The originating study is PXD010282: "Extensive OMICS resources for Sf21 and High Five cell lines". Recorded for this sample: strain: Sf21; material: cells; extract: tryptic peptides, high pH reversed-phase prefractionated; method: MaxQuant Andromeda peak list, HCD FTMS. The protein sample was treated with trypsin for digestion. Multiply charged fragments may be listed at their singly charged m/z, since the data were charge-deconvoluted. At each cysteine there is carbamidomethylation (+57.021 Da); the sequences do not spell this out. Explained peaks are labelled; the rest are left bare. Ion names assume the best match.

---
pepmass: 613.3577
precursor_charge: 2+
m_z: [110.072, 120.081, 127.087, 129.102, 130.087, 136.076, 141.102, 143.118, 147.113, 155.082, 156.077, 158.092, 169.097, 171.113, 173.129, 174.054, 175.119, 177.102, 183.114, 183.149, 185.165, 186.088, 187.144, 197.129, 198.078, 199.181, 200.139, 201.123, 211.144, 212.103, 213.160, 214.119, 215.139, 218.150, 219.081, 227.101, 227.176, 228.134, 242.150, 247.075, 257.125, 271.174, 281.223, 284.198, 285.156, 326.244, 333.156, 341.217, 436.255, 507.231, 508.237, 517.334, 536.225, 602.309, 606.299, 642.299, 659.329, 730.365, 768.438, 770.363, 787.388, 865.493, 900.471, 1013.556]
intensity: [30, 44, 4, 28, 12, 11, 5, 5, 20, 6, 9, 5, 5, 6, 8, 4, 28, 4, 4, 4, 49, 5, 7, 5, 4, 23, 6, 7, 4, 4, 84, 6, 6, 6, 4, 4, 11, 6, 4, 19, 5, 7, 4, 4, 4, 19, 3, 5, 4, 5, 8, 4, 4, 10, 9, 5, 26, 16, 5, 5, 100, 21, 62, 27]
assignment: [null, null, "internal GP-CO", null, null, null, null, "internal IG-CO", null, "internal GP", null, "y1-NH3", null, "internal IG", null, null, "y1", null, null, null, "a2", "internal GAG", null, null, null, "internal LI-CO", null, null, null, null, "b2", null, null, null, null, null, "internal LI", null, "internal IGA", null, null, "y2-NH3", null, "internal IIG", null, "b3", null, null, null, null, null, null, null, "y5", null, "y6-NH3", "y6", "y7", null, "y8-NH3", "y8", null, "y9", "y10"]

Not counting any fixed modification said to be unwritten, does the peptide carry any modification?
The answer is no.

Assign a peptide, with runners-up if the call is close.
VLIIGAGPCGLR 0.99